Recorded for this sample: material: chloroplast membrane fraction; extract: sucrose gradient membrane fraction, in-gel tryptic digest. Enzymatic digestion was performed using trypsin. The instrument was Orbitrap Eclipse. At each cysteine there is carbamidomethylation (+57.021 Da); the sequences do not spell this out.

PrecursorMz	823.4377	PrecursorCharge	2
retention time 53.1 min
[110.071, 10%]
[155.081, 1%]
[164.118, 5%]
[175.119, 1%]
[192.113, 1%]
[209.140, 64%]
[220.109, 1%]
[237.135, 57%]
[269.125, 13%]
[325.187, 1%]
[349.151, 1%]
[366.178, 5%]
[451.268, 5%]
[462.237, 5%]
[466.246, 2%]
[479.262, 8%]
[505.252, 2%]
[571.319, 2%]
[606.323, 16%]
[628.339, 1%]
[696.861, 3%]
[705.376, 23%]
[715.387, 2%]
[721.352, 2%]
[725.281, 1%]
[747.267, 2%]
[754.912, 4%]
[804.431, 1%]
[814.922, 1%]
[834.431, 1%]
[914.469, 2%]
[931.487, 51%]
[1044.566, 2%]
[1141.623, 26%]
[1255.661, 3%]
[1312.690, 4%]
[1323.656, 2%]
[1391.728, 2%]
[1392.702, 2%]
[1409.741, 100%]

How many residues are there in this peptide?
Residues: 16.

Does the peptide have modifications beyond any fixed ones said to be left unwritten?
Negative.

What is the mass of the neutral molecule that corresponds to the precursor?
Taking the proton mass 1.00728 off the m/z and then multiplying by 2 gives 1644.861 Da.

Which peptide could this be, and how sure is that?
HVPGNPIPLDASVSSR (confidence 99%)

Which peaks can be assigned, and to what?
| m/z | ion |
|---|---|
| 110.071 | Imm-H |
| 155.081 | int(PG) |
| 175.119 | y1 |
| 209.140 | a2 |
| 237.135 | b2 |
| 269.125 | int(PGN) |
| 325.187 | int(NPI) |
| 366.178 | int(PGNP) |
| 466.246 | y9²⁺ |
| 479.262 | int(PGNPI) |
| 505.252 | b5 |
| 571.319 | y11²⁺ |
| 606.323 | y6 |
| 628.339 | y12²⁺ |
| 696.861 | y14-NH3²⁺ |
| 705.376 | y14²⁺ |
| 715.387 | b7 |
| 721.352 | y7 |
| 754.912 | y15²⁺ |
| 814.922 | parent-NH3²⁺ |
| 834.431 | y8 |
| 914.469 | y9-NH3 |
| 931.487 | y9 |
| 1044.566 | y10 |
| 1141.623 | y11 |
| 1255.661 | y12 |
| 1312.690 | y13 |
| 1391.728 | y14-H2O |
| 1392.702 | y14-NH3 |
| 1409.741 | y14 |

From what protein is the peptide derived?
Protein TRIGALACTOSYLDIACYLGLYCEROL 4, chloroplastic (KIW84_046252, A0A9D5AVA2, Pisum sativum), residues 29 to 44.

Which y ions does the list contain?
y1, y6, y7, y8, y9, y10, y11, y12, y13, y14 and y15.

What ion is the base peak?
You are looking at y14 at m/z 1409.741, which corresponds to the last 14 residues (PGNPIPLDASVSSR), charge 1+.

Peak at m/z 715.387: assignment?
What appears at m/z 715.387 is b7, namely the first 7 residues (HVPGNPI), charge 1+.